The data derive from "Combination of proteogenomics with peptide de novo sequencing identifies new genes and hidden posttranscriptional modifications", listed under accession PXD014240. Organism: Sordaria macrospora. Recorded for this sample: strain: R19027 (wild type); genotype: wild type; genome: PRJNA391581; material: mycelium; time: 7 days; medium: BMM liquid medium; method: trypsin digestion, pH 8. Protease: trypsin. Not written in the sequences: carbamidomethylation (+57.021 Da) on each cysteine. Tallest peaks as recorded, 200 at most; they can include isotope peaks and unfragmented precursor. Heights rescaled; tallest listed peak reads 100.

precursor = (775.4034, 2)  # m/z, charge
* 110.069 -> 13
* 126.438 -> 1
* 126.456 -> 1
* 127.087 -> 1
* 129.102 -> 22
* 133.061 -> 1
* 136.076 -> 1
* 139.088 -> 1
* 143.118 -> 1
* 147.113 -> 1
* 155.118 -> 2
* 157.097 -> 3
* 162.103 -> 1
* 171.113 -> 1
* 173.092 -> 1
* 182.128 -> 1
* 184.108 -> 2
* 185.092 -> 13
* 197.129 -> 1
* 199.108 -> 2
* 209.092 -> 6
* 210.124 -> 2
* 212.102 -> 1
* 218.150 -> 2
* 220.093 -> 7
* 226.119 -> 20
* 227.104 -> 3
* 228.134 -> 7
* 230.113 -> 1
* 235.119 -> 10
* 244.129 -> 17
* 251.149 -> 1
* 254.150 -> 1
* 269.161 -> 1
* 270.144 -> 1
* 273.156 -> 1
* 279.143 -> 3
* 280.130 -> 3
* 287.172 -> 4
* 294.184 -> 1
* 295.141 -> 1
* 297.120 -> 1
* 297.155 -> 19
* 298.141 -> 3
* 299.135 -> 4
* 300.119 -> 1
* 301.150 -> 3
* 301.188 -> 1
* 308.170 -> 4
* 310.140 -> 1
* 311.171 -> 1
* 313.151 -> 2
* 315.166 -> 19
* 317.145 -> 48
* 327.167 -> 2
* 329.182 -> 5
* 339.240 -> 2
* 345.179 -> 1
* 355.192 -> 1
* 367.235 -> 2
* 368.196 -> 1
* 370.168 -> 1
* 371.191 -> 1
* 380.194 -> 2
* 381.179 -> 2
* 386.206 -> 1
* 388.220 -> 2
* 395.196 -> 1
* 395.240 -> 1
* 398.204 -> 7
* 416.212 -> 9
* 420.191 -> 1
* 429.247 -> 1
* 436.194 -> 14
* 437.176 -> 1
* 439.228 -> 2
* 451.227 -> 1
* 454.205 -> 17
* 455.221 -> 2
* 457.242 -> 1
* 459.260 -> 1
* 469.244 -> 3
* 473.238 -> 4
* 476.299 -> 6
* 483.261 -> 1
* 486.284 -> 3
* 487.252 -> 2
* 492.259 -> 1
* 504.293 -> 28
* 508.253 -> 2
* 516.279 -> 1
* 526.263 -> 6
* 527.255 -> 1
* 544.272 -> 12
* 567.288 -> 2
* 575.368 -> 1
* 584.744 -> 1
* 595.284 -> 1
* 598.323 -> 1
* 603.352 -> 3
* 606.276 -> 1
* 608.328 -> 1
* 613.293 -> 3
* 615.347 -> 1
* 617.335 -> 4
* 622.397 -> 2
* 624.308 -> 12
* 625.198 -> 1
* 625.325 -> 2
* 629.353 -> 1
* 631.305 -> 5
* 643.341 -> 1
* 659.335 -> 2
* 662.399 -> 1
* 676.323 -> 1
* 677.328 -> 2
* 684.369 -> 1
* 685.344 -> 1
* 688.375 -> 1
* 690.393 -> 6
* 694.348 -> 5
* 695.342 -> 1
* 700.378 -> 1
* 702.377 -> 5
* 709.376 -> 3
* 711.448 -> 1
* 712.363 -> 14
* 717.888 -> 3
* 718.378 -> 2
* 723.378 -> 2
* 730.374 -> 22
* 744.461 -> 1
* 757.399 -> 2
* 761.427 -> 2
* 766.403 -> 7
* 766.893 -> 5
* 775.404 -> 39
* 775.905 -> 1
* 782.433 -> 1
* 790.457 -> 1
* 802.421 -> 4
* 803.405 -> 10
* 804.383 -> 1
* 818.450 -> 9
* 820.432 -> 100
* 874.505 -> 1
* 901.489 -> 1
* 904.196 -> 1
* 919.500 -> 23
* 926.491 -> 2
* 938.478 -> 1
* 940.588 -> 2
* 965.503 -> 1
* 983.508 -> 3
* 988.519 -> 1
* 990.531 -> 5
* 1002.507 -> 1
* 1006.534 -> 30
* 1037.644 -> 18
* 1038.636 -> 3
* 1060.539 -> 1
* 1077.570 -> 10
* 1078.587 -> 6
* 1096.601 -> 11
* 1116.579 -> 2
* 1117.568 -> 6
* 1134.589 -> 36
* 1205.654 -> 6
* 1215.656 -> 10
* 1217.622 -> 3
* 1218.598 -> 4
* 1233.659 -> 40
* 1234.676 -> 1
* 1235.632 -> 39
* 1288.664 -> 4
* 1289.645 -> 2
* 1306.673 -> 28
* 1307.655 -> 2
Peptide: DKATGASVPVGIHPSN - 99%
PTMs: none
Chemical formula: C66H108N20O23
Precursor error: +1.7 ppm
Intensity explained: 82%
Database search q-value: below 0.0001
Protein: KOW domain-containing protein (SMACR_07803, A0A8S8ZH19)
Organism: Sordaria macrospora
Neutral mass: 1548.792 Da
Order taken from the database: none
Peak annotations:
ion	m/z
y8	820.432
y3	317.145
b13	1233.659
y13	1235.632
precursor(2+)	775.404
y12	1134.589
y10	1006.534
y14	1306.673
int PVGIH	504.293
y9	919.500
b8	730.374
int VG-CO	129.102
b2-H2O	226.119
b3-H2O	297.155
b3	315.166
y4	454.205
b2	244.129
y4-H2O	436.194
b8-H2O	712.363
imm H	110.069
int PS	185.092
y6	624.308
b6	544.272
b12	1096.601
y11	1077.570
int HP	235.119
b13-H2O	1215.656
y8-NH3	803.405
b4	416.212
precursor-H2O(2+)	766.403
b4-H2O	398.204
y2	220.093
b12-H2O	1078.587
y12-NH3	1117.568
b6-H2O	526.263
b7	631.305
precursor-NH3(2+)	766.893
a8	702.377
y14-H2O	1288.664
b5	473.238
y8-H2O	802.421
a3	287.172
b13(2+)	617.335
int GIH	308.170
y3-H2O	299.135
y13-H2O	1217.622
y15(2+)	717.888
b3-NH3	298.141
int ATGA	301.150
int VG	157.097
b11	983.508
b2-NH3	227.104
b7-H2O	613.293
b15(2+)	709.376
b5-H2O	455.221
y5	567.288
y7	723.378
y12-H2O	1116.579
y14-NH3	1289.645
int PVGI	367.235
a4	388.220
b10	926.491
y11-NH3	1060.539
y10-H2O	988.519
y9-H2O	901.489
precursor(2+)+i	775.905
int ATG	230.113
int PVG	254.150
int KAT	301.188
y3-NH3	300.119
y1	133.061
b11-H2O	965.503
y4-NH3	437.176
int VP	197.129
b13-H2O(2+)	608.328
int ATG-H2O	212.102
b11(2+)	492.259
a6	516.279
int GI	171.113
b11-H2O(2+)	483.261
int GI-CO	143.118
int IH	251.149
int AT	173.092